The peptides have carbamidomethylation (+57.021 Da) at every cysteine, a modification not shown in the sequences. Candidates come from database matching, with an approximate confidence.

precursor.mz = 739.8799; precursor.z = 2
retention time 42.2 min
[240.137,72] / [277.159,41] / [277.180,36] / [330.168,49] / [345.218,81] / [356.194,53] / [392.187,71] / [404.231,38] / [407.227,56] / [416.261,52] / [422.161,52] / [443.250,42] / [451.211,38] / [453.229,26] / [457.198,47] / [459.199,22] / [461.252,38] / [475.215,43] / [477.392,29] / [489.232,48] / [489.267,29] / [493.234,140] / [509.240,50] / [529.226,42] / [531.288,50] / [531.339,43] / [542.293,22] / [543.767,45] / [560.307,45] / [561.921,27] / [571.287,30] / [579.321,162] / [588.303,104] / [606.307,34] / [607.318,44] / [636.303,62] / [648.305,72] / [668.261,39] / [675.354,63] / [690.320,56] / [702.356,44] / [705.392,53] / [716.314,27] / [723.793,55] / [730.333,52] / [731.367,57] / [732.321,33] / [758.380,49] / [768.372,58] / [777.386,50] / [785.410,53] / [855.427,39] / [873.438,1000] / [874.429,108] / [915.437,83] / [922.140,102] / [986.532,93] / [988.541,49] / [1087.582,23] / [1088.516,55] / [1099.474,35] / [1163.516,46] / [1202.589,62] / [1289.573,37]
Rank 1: YLDTLPTSGN[+0.9840]ALGR
Assignment confidence: 0.98
Runners-up: -
Mods: deamidation on N10; Formula: C64H103N17O23; Intensity explained: 50%; Protein: fumarate hydratase (CHLRE_06g254400v5, A8HYA9); Stretches of unproven order: Y1-L2, P6-T7, L12-R14
Explained peaks:
[240.137,72] unassigned / [277.159,41] b2 / [277.180,36] unassigned / [330.168,49] internal-LDT / [345.218,81] y3 / [356.194,53] unassigned / [392.187,71] b3 / [404.231,38] unassigned / [407.227,56] unassigned / [416.261,52] y4 / [422.161,52] unassigned / [443.250,42] internal-LDTL / [451.211,38] unassigned / [453.229,26] unassigned / [457.198,47] unassigned / [459.199,22] unassigned / [461.252,38] unassigned / [475.215,43] b4-H2O / [477.392,29] unassigned / [489.232,48] unassigned / [489.267,29] unassigned / [493.234,140] b4 / [509.240,50] unassigned / [529.226,42] internal-PTSGN[+0.9840]A / [531.288,50] y5 / [531.339,43] unassigned / [542.293,22] unassigned / [543.767,45] unassigned / [560.307,45] unassigned / [561.921,27] unassigned / [571.287,30] y6-NH3 / [579.321,162] unassigned / [588.303,104] y6 / [606.307,34] b5 / [607.318,44] unassigned / [636.303,62] unassigned / [648.305,72] unassigned / [668.261,39] unassigned / [675.354,63] y7 / [690.320,56] unassigned / [702.356,44] unassigned / [705.392,53] unassigned / [716.314,27] unassigned / [723.793,55] unassigned / [730.333,52] unassigned / [731.367,57] precursor-NH3²⁺ / [732.321,33] unassigned / [758.380,49] y8-H2O / [768.372,58] unassigned / [777.386,50] unassigned / [785.410,53] unassigned / [855.427,39] y9-H2O / [873.438,1000] y9 / [874.429,108] unassigned / [915.437,83] unassigned / [922.140,102] unassigned / [986.532,93] y10 / [988.541,49] unassigned / [1087.582,23] y11 / [1088.516,55] unassigned / [1099.474,35] unassigned / [1163.516,46] unassigned / [1202.589,62] y12 / [1289.573,37] unassigned

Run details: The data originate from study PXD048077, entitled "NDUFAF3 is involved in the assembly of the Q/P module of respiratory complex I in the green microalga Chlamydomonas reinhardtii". This sample is of Chlamydomonas reinhardtii origin. The sample: material: purified mitochondria; extract: immunoprecipitation eluate. Proteins were subjected to digestion with trypsin. The experiment used Q Exactive as its mass spectrometer.